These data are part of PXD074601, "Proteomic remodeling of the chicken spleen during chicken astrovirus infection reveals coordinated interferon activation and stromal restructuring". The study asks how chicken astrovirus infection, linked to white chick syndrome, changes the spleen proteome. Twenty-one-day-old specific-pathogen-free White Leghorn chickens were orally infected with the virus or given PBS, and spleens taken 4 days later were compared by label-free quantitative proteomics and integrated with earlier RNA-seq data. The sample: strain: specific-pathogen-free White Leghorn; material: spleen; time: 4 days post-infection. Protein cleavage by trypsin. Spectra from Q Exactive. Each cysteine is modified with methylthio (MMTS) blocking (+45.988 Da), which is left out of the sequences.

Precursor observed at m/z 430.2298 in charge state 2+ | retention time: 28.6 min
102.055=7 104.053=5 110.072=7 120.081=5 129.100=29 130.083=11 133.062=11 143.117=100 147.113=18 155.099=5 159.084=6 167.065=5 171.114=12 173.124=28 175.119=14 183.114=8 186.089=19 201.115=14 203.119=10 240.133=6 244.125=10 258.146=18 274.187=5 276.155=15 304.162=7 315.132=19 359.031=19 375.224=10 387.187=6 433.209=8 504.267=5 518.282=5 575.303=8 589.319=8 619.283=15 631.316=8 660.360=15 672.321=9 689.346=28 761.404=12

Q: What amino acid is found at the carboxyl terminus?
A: Lysine [K].

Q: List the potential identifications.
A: GINAEVEK (prob. 0.99)

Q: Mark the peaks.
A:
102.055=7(Imm-E) 104.053=5(?) 110.072=7(?) 120.081=5(?) 129.100=29(?) 130.083=11(?) 133.062=11(?) 143.117=100(a_2) 147.113=18(y_1) 155.099=5(?) 159.084=6(?) 167.065=5(?) 171.114=12(b_2) 173.124=28(?) 175.119=14(?) 183.114=8(?) 186.089=19(int NA) 201.115=14(?) 203.119=10(?) 240.133=6(?) 244.125=10(y_4-NH3^2+) 258.146=18(y_2-H2O) 274.187=5(?) 276.155=15(y_2) 304.162=7(?) 315.132=19(int NAE) 359.031=19(?) 375.224=10(y_3) 387.187=6(?) 433.209=8(?) 504.267=5(y_4) 518.282=5(?) 575.303=8(y_5) 589.319=8(?) 619.283=15(?) 631.316=8(?) 660.360=15(?) 672.321=9(y_6-NH3) 689.346=28(y_6) 761.404=12(?)

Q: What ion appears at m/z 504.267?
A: Peak m/z 504.267 -> y_4: the last 4 residues (EVEK), charge 1+.

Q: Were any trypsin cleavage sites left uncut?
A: None were missed.

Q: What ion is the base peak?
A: The peak at m/z 143.117 is a_2: the first 2 residues (GI), charge 1+, minus CO.

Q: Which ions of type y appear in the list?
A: y1, y2, y3, y4, y5 and y6.